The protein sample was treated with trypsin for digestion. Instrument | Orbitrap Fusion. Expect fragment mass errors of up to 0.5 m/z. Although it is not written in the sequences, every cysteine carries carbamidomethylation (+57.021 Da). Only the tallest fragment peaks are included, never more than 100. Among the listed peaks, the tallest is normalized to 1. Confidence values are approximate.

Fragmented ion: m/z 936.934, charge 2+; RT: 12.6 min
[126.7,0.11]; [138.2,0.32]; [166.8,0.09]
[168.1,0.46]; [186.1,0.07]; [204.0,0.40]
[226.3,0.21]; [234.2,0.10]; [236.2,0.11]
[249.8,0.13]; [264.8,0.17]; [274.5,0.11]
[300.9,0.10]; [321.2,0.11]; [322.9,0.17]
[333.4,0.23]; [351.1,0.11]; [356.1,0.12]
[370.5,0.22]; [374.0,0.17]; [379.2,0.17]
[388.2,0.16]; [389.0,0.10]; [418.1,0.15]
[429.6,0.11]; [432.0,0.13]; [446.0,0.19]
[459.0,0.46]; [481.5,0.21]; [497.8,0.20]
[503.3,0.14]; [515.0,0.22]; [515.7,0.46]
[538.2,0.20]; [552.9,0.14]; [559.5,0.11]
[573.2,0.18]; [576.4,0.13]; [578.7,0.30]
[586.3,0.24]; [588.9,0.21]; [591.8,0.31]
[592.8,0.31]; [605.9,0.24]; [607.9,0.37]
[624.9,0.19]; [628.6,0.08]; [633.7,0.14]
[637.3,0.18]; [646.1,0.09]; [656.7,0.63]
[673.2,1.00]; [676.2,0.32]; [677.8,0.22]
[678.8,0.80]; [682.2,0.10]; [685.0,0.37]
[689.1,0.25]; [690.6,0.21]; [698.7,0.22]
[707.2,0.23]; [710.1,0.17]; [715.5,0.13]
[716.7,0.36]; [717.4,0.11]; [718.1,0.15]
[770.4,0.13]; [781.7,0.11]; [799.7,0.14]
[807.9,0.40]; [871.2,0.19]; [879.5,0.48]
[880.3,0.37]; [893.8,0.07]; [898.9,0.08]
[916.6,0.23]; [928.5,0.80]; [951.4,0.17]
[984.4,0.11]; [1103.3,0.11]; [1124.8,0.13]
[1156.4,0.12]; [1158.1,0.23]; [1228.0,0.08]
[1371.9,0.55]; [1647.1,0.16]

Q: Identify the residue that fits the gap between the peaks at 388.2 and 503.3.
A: The separation is 115.1, consistent with aspartate (D) at residue mass 115.0.

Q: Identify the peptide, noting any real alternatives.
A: DGSNKSGAEEQGPIDGPSK - 99%

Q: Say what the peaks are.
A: y_2 +SK (234.2) | y_4 +GP (388.2) | y_5 +D (503.3) | y_8 +GPI (770.4) | y_11 +EEQ (1156.4) | y_11^2 (578.7) | y_14 +SGA (1371.9) | y_18^2 (879.5) | b_4 (374.0) | b_7 +KSG (646.1) | b_8 +A (717.4) | b_11 +EEQ (1103.3) | b_4-H2O (356.1)

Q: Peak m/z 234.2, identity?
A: Ion y_2 is the peak at m/z 234.2: the last 2 residues (SK), charge 1+.

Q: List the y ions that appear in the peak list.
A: y2, y4, y5, y8, y11, y14 and y18.